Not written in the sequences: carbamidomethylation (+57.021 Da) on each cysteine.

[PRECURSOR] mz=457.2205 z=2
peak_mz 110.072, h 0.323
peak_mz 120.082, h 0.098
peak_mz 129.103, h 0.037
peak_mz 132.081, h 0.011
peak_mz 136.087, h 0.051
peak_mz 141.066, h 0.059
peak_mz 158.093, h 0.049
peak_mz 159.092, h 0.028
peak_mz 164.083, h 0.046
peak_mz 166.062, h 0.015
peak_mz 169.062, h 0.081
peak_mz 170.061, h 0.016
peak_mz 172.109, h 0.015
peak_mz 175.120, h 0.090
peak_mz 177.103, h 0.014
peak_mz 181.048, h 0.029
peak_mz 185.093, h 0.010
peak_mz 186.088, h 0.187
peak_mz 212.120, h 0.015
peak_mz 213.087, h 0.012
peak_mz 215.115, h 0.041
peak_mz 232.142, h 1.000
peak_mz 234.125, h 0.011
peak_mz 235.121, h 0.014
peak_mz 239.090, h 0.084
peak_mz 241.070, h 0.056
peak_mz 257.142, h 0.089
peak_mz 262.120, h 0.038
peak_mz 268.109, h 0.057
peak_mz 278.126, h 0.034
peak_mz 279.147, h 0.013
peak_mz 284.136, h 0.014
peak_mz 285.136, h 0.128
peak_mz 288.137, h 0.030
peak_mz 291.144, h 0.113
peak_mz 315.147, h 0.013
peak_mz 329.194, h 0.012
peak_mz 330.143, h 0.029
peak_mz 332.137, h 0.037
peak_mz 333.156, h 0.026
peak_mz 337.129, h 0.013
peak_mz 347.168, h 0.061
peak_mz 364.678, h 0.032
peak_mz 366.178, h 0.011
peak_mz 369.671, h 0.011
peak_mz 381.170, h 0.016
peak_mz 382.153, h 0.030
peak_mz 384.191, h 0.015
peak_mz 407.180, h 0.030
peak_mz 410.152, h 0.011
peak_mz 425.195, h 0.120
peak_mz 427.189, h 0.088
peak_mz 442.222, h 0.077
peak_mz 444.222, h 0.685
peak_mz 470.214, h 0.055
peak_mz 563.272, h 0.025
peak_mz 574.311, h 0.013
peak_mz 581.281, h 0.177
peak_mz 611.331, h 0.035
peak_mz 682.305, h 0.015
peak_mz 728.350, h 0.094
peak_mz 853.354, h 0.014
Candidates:
#1 ANFHPDGR - confident, 99%
Mods: none
Chemical formula: C39H56N14O12
Monoisotopic mass: 912.4202 Da
Explained intensity: 77%
From protein: TBC1 domain family member 25 (TBC1D25, Q3MII6)
Location: 364-371
Species: Homo sapiens
Precursor neutral mass: 912.426 Da
Assignments: y1 at 175.120, y2 at 232.142, y3 at 347.168, y4 at 444.222, y5 at 581.281, y5^2 at 291.144, y6 at 728.350, y6^2 at 364.678, b2 at 186.088, b3 at 333.156, b4 at 470.214, b5^2 at 284.136, y2-NH3 at 215.115, y3-NH3 at 330.143, y5-H2O at 563.272, b2-NH3 at 169.062, b3-H2O at 315.147, a2 at 158.093, a4 at 442.222, int PD-CO at 185.093, int PD at 213.087, int NF-CO at 234.125, int HP at 235.121, int FH-CO at 257.142, int NF at 262.120, int FH at 285.136, Imm-H at 110.072, Imm-F at 120.082

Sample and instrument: This one is from Homo sapiens. The peptide ions were fragmented by HCD.